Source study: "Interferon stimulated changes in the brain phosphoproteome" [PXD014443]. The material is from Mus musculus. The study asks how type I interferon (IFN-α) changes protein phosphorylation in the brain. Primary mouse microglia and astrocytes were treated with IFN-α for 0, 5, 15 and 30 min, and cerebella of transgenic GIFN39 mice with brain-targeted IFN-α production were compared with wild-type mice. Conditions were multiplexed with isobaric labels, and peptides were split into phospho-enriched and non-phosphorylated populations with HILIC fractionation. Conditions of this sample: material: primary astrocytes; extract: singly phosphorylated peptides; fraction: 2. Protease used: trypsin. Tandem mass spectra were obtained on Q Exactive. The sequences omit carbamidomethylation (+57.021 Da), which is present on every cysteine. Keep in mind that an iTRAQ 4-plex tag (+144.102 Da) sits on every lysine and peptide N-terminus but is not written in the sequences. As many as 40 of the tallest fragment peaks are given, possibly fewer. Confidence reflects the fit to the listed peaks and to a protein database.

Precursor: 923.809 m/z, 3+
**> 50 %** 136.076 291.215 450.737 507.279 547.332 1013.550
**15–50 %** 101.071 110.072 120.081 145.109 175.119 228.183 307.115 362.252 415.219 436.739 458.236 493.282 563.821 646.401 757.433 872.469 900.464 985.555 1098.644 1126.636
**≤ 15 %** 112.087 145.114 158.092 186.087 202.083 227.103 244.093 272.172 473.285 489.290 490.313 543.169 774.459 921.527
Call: TSRPENAIIYSNNEDFQVGQAK
Match confidence: high
Theoretical neutral mass: 2768.3973 Da
Organism: Mus musculus
Neutral mass: 2768.405 Da
Residues whose order the peaks leave open: T1-R3, P4-N6, Y10-D15
Labelled peaks:
y4 547.332
b8++ 507.279
y1 291.215
immonium Y 136.076
b7++ 450.737
b8 1013.550
y2 362.252
y5 646.401
b7 900.464
b9 1126.636
b9++ 563.821
immonium F 120.081
cleaved tag 145.109
a9 1098.644
a8 985.555
immonium Q 101.071
y6-NH3 757.433
a7 872.469
b6++ 415.219
y7 921.527
y3-NH3 473.285
int. EN 244.093
int. PE 227.103
b3 489.290
int. SN 202.083
immonium R-NH3 112.087
int. NA 186.087
y3 490.313
y6 774.459
int. NA-CO 158.092